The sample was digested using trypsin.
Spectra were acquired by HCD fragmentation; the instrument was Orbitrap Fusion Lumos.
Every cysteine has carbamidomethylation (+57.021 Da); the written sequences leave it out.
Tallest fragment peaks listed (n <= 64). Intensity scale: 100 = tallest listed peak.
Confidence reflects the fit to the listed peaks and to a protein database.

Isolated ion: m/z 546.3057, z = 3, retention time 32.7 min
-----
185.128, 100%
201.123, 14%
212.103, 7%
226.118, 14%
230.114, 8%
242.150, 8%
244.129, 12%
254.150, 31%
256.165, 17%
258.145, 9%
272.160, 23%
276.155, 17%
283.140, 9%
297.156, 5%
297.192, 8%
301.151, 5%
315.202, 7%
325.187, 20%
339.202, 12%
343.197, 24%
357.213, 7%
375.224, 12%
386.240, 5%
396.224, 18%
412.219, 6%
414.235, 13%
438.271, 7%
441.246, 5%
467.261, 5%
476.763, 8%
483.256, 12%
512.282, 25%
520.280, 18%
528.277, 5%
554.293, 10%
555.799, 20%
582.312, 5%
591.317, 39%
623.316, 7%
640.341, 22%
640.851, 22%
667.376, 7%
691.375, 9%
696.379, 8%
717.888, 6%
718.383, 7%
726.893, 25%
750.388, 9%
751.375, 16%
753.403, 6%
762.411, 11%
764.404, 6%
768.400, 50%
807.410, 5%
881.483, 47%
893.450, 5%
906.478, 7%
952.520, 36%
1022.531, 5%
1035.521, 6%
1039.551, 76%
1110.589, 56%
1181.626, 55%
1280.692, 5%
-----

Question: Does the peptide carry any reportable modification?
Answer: No, there is none to report.

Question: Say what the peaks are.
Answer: 185.128: b(2), 201.123: int. TV, 212.103: int. AAS-H2O, 226.118: int. AAT-H2O, 230.114: int. AAS, 242.150: int. IQ, 244.129: int. AAT, 254.150: int. ATV-H2O, 256.165: b(3), 258.145: y(2)-H2O, 272.160: int. ATV, 276.155: y(2), 301.151: int. AASA, 339.202: b(4)-H2O, 343.197: int. AATV, 357.213: b(4), 375.224: y(3), 438.271: b(5)-H2O, 441.246: y(7)^2, 476.763: y(8)^2, 512.282: y(4), 520.280: y(9)^2, 555.799: y(10)^2, 582.312: y(11)-H2O^2, 591.317: y(11)^2, 623.316: y(5)-NH3, 640.341: y(5), 640.851: y(12)^2, 667.376: b(8)-H2O, 691.375: y(13)^2, 717.888: y(14)-H2O^2, 718.383: y(14)-NH3^2, 726.893: y(14)^2, 750.388: y(6)-H2O, 751.375: y(6)-NH3, 753.403: y(15)-H2O^2, 762.411: y(15)^2, 768.400: y(6), 881.483: y(7), 952.520: y(8), 1022.531: y(9)-NH3, 1039.551: y(9), 1110.589: y(10), 1181.626: y(11), 1280.692: y(12)

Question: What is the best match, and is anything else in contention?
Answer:
1. LAATVAASAIQQHVEK 99%

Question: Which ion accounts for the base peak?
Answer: That peak, m/z 185.128, is b(2): the first 2 residues (LA), charge 1+.

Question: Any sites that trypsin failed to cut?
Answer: Count: 0.

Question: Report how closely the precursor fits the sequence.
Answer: The deviation from the calculated m/z of 546.3054 is +0.5 ppm.

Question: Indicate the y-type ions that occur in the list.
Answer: y2, y3, y4, y5, y6, y7, y8, y9, y10, y11, y12, y13, y14 and y15.